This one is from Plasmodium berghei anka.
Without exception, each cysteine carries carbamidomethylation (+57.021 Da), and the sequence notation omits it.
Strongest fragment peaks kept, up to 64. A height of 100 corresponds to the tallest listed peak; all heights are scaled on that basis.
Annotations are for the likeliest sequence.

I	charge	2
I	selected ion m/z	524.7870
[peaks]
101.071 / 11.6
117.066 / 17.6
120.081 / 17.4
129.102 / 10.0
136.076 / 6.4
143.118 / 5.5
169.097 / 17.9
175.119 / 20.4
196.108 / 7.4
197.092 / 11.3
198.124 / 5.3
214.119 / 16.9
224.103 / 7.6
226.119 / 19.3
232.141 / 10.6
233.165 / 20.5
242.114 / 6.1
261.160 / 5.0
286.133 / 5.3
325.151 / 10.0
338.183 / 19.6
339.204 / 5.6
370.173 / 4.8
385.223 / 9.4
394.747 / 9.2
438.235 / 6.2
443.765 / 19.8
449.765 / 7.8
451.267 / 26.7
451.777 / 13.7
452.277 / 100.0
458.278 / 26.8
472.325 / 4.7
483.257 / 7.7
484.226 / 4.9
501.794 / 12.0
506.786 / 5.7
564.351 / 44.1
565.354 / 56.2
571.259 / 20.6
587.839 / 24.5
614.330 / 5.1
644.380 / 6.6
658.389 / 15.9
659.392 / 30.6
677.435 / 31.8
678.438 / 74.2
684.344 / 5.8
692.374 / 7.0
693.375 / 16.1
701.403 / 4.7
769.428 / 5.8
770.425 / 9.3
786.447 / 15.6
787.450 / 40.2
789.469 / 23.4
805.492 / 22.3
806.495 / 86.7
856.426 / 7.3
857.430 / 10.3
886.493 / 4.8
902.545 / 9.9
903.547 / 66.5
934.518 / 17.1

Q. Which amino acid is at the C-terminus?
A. Arginine [R].

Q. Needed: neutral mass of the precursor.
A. Subtract 1.00728 from the m/z and multiply the result by 2: 1047.559 Da.

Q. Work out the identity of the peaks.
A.
imm Y: 136.076
y1: 175.119
y2: 338.183
y3: 451.267
y4: 564.351
y5: 677.435
b5-H2O: 693.375

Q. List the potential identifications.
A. Y[Phospho]KLLIYR (prob. 0.99)

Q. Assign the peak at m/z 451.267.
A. The peak at m/z 451.267 is the ion y3, which here means the last 3 residues (IYR), charge 1+.

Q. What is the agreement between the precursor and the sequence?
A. Calculated m/z 524.7832 implies an error of +7.3 ppm.

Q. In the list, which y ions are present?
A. y1, y2, y3, y4 and y5.